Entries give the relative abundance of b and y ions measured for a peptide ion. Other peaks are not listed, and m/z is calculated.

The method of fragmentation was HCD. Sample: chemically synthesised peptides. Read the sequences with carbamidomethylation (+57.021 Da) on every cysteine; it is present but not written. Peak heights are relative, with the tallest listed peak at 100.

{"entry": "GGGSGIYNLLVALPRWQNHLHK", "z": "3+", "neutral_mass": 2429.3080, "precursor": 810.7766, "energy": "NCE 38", "peaks": [[115.050, 19, "b2"], [147.113, 34, "y1"], [172.072, 21, "b3"], [259.104, 18, "b4"], [284.172, 100, "y2"], [316.125, 32, "b5"], [397.256, 18, "y3"], [429.209, 12, "b6"], [608.328, 12, "y9++"], [664.870, 16, "y10++"], [700.389, 17, "y11++"], [749.923, 11, "y12++"], [806.465, 20, "y13++"], [819.400, 13, "b9"], [920.029, 12, "y15++"], [932.484, 21, "b10"], [1001.560, 15, "y16++"], [1215.649, 40, "y9"], [1215.673, 40, "b13"], [1328.733, 22, "y10"], [1399.771, 18, "y11"], [1498.839, 18, "y12"]]}

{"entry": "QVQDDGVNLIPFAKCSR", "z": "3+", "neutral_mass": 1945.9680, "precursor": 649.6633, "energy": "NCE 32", "peaks": [[175.119, 8, "y1"], [228.134, 12, "b2"], [262.151, 2, "y2"], [356.193, 2, "b3"], [384.695, 3, "y6++"], [422.182, 4, "y3"], [433.221, 29, "y7++"], [489.763, 3, "y8++"], [550.277, 4, "y4"], [603.327, 4, "y10++"], [621.314, 10, "y5"], [643.268, 2, "b6"], [652.861, 1, "y11++"], [681.372, 3, "y12++"], [738.885, 2, "y13++"], [742.337, 5, "b7"], [768.382, 7, "y6"], [796.398, 6, "y14++"], [843.419, 1, "b15++"], [856.380, 7, "b8"], [860.428, 5, "y15++"], [865.435, 100, "y7"], [909.962, 1, "y16++"], [969.464, 2, "b9"], [978.519, 7, "y8"], [1091.603, 2, "y9"], [1205.646, 3, "y10"]]}

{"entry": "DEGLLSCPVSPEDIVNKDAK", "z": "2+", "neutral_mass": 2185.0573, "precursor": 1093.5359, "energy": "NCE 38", "peaks": [[147.113, 4, "y1"], [218.150, 11, "y2"], [245.077, 33, "b2"], [302.098, 100, "b3"], [333.177, 12, "y3"], [415.182, 30, "b4"], [461.272, 8, "y4"], [528.266, 8, "b5"], [564.798, 1, "y10++"], [575.315, 22, "y5"], [615.298, 3, "b6"], [674.383, 15, "y6"], [706.375, 1, "y13++"], [775.329, 1, "b7"], [787.467, 10, "y7"], [902.494, 6, "y8"], [1031.537, 3, "y9"], [1128.589, 16, "y10"], [1215.622, 12, "y11"], [1314.690, 1, "y12"], [1411.743, 11, "y13"], [1571.773, 1, "y14"]]}

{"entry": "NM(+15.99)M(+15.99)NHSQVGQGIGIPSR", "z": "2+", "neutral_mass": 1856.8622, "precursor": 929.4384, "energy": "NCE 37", "peaks": [[175.119, 32, "y1"], [262.086, 20, "b2"], [359.204, 100, "y3"], [472.288, 6, "y4"], [529.309, 36, "y5"], [699.415, 22, "y7"], [827.473, 7, "y8"], [884.495, 47, "y9"], [983.563, 25, "y10"], [1111.622, 22, "y11"], [1198.654, 43, "y12"], [1335.713, 8, "y13"]]}

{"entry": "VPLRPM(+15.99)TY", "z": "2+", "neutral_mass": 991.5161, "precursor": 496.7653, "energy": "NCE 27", "peaks": [[182.081, 4, "y1"], [197.128, 4, "b2"], [283.129, 3, "y2"], [310.213, 1, "b3"], [355.705, 1, "b6++"], [398.705, 1, "y6++"], [406.228, 3, "b7++"], [430.164, 1, "y3"], [447.231, 100, "y7++"], [466.314, 3, "b4"], [527.217, 4, "y4"], [683.318, 7, "y5"], [710.402, 3, "b6"], [796.402, 19, "y6"], [811.449, 2, "b7"], [893.455, 26, "y7"]]}

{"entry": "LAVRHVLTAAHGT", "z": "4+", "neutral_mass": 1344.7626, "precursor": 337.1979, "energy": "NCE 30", "peaks": [[120.066, 18, "y1"], [177.087, 4, "y2"], [185.128, 7, "b2"], [279.138, 2, "y6++"], [289.182, 38, "b5++"], [314.146, 40, "y3"], [338.716, 29, "b6++"], [385.183, 25, "y4"], [395.258, 3, "b7++"], [411.567, 2, "y12+++"], [440.298, 100, "b4"], [456.220, 23, "y5"], [481.301, 3, "b9++"], [557.268, 18, "y6"], [577.357, 88, "b5"], [670.352, 5, "y7"], [676.425, 20, "b6"], [789.509, 2, "b7"]]}

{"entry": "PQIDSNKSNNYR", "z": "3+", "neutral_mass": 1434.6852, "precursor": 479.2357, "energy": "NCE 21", "peaks": [[175.119, 2, "y1"], [226.119, 33, "b2"], [327.154, 4, "y5++"], [338.182, 1, "y2"], [339.203, 6, "b3"], [391.201, 3, "y6++"], [392.203, 2, "b7++"], [435.719, 3, "b8++"], [448.223, 2, "y7++"], [452.225, 3, "y3"], [454.230, 9, "b4"], [491.739, 25, "y8++"], [492.741, 2, "b9++"], [541.262, 2, "b5"], [549.252, 26, "y9++"], [549.762, 11, "b10++"], [566.268, 8, "y4"], [605.794, 100, "y10++"], [653.300, 21, "y5"], [655.305, 3, "b6"], [669.823, 30, "y11++"], [781.395, 1, "y6"], [783.400, 3, "b7"]]}